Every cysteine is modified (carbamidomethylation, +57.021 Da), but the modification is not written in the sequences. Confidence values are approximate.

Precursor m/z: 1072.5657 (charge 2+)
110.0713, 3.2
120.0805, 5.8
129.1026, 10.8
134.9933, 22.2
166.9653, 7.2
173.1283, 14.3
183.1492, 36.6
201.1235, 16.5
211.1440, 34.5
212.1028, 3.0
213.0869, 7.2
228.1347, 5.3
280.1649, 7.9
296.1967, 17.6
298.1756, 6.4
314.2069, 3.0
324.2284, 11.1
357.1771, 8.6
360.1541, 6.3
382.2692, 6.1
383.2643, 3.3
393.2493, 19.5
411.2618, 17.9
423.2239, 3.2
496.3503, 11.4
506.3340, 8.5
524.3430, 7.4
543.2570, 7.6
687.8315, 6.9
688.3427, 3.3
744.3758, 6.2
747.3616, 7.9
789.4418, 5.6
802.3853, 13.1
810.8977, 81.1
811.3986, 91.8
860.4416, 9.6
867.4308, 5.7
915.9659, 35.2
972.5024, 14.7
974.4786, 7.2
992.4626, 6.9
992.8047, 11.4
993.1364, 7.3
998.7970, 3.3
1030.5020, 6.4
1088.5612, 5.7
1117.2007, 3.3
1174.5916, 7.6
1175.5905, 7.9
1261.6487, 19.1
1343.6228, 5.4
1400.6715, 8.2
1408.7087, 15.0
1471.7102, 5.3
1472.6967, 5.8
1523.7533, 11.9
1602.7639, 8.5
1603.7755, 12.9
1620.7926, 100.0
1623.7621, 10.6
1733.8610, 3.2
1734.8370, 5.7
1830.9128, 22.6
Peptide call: ISLPLPN(deam)FSSLNLRETNLD (99%)
Elemental formula: C95H154N24O32 | Error: +0.3 ppm | Matched intensity: 80% | Protein match: Vimentin (VIM, P08670) | Protein positions: 411-429 | Organism: Homo sapiens | Observed mass: 2143.117 Da
Ion assignments: [(747.3616, "y6"), (860.4416, "y7"), (974.4786, "y8"), (1174.5916, "y10"), (1261.6487, "y11"), (1408.7087, "y12"), (1523.7533, "y13"), (1620.7926, "y14"), (810.8977, "y14^2"), (1733.8610, "y15"), (867.4308, "y15^2"), (1830.9128, "y16"), (915.9659, "y16^2"), (972.5024, "y17^2"), (201.1235, "b2"), (314.2069, "b3"), (411.2618, "b4"), (524.3430, "b5"), (1602.7639, "y14-H2O"), (1603.7755, "y14-NH3"), (802.3853, "y14-NH3^2"), (296.1967, "b3-H2O"), (393.2493, "b4-H2O"), (506.3340, "b5-H2O"), (173.1283, "a2"), (383.2643, "a4"), (496.3503, "a5"), (183.1492, "internal-LP-CO"), (211.1440, "internal-LP"), (213.0869, "internal-PN(deam)"), (228.1347, "internal-LN"), (280.1649, "internal-SLP-H2O"), (298.1756, "internal-SLP"), (324.2284, "internal-LPL"), (360.1541, "internal-PN(deam)F"), (423.2239, "internal-PLPN(deam)"), (120.0805, "imm(F)"), (811.3986, "y14^2 M+1"), (1175.5905, "y10 M+1")]

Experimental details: Species of origin: Homo sapiens. Experimental condition: run type: fraction series; material: ureter tissue; clinical group: healthy; extract: whole tissue protein extract, OFFGel isoelectric focusing prefractionation, tryptic digest; method: Q Exactive, 120 min reversed-phase gradient, DDA; fraction: OFFGel fraction 2. Fragmentation was carried out by HCD.